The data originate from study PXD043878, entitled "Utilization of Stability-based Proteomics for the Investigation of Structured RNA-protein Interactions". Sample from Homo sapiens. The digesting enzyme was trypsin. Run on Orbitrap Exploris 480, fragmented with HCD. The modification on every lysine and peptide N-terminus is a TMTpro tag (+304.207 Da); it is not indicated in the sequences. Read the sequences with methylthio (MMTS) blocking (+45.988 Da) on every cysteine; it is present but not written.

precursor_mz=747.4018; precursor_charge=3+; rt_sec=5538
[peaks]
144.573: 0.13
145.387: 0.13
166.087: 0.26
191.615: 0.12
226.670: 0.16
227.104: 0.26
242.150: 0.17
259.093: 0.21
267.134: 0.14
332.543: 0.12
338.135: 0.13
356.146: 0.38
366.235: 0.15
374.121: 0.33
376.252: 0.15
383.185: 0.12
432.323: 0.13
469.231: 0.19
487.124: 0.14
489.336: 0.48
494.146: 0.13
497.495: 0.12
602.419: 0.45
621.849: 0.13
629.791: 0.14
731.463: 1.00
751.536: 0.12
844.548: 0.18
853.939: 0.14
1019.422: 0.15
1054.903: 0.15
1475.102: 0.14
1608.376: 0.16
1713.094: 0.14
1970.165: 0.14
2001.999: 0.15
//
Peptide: ALLELQLEPEELYQTF, high
PTMs: only the fixed ones
Elemental formula: C98[13C]7H163N19[15N]2O32
Monoisotopic mass: 2239.1949 Da
Mass error: -5.0 ppm
Share of listed intensity explained: 46%
Bond coverage: 7 of 15
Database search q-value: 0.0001
Source protein: Elongation factor 2 (EEF2, P13639)
Protein positions: 163-178
Cleavage: one end was not made by the enzyme
What each peak is: 166.087 y1, 267.134 y2, 338.135 int EPE-H2O, 356.146 int EPE, 376.252 b1, 469.231 int LEPE, 489.336 b2, 602.419 b3, 731.463 b4, 844.548 b5